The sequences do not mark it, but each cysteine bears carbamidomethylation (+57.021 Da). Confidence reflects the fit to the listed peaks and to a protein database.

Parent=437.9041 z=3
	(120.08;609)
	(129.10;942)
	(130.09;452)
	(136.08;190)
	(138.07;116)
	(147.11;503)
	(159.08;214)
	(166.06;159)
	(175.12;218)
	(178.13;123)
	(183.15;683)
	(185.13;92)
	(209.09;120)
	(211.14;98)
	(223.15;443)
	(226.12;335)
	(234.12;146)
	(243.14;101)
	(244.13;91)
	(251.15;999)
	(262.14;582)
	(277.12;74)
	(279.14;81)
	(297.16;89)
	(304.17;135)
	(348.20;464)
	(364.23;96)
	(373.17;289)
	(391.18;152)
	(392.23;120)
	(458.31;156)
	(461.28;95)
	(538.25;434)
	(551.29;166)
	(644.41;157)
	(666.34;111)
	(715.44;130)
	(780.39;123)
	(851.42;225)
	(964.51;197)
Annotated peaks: y1 +K = 147.11; y2 +D = 262.14; y3 +E = 391.18; y4 +F = 538.25; y5 +K = 666.34; y6 +N = 780.39; y7 +A = 851.42; y8 +L = 964.51; y9 2+ +H = 551.29; b2 +PL = 211.14; b3 +H = 348.20; b4 +L = 461.28; y1-H2O = 129.10; y1-NH3 = 130.09; y2-H2O = 244.13; y3-H2O = 373.17; a2 = 183.15; internal LA = 185.13; internal LH-CO = 223.15; internal NK = 243.14; internal LH = 251.15; internal FE = 277.12; internal LHL = 364.23; F immonium = 120.08
Proposed sequence: PLHLANKFEDK [0.99]
Modifications: none | Formula: C60H94N16O17 | Error: -5.9 ppm | Share of listed intensity explained: 76% | Source protein: Protein disulfide-isomerase A3 (Pdia3, P27773) | Protein's organism: Mus musculus | Measured neutral mass: 1310.690 Da

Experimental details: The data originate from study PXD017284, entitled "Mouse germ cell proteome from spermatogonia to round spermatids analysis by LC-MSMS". Sample origin: Mus musculus. Peptides were produced with trypsin as the protease. The fragmentation method was HCD, and the measurements were made on Q Exactive HF.